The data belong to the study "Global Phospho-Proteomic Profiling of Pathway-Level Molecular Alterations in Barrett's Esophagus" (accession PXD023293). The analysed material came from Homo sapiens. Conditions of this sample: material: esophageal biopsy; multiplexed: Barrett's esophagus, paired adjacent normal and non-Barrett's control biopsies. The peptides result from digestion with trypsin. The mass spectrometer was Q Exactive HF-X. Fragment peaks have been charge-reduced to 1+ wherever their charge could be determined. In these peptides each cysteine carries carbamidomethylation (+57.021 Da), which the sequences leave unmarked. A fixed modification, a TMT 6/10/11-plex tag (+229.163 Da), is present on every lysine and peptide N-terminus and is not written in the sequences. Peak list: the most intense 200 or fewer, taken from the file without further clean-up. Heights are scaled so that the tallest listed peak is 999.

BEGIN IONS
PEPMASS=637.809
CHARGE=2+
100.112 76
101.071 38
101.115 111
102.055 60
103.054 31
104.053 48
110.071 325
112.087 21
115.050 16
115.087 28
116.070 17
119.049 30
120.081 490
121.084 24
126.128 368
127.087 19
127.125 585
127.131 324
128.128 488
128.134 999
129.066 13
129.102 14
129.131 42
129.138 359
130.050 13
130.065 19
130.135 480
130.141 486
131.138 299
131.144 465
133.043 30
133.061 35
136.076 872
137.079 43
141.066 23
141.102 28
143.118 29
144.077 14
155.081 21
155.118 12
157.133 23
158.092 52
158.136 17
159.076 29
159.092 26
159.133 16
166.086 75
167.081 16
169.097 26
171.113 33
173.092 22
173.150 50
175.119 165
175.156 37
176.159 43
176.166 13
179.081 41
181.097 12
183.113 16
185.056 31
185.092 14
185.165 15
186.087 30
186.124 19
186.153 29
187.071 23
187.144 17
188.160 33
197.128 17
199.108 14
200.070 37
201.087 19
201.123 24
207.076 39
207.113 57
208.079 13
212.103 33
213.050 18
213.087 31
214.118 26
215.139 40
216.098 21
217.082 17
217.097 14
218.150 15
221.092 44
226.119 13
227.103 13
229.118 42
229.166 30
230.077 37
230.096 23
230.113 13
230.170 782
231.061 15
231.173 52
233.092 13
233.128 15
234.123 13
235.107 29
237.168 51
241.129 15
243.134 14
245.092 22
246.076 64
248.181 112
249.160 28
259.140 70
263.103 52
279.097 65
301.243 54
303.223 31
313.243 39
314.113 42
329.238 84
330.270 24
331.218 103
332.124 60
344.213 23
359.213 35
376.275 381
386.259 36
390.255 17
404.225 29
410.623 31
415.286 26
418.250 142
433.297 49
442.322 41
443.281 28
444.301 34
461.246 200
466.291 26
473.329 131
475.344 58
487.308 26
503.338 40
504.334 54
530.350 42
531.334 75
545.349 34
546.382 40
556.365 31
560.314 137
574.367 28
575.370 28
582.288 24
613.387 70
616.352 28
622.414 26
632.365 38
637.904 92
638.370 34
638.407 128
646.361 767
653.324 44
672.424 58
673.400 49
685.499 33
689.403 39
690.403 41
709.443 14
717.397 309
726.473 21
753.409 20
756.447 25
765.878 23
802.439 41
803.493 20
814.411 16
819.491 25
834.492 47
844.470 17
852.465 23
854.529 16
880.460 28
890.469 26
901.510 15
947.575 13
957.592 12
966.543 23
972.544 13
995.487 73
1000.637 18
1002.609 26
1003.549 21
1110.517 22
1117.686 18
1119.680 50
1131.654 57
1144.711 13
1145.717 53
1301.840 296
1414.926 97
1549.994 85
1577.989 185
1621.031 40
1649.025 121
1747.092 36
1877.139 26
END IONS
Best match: TSIDAYDNF (prob. 99%)
PTMs: only the fixed ones
Intensity explained: 55%
Backbone bonds with an ion: 8 of 8
Termini: one end was not made by the enzyme
Residues the ladder does not order: none
Ion assignments:
* 120.081 = F immonium
* 121.084 = F immonium isotope
* 126.128 = tag reporter
* 127.125 = tag reporter
* 127.131 = tag reporter
* 128.128 = tag reporter
* 128.134 = tag reporter
* 129.131 = tag reporter
* 129.138 = tag reporter
* 130.135 = tag reporter
* 130.141 = tag reporter
* 131.138 = tag reporter
* 131.144 = tag reporter
* 136.076 = Y immonium
* 137.079 = Y immonium isotope
* 166.086 = y1+
* 230.170 = tag ion
* 231.173 = tag ion isotope
* 263.103 = y2-NH3+
* 303.223 = a1+
* 331.218 = b1+
* 390.255 = a2+
* 418.250 = b2+
* 503.338 = a3+
* 531.334 = b3+
* 646.361 = b4+
* 689.403 = a5+
* 717.397 = b5+
* 852.465 = a6+
* 880.460 = b6+
* 995.487 = b7+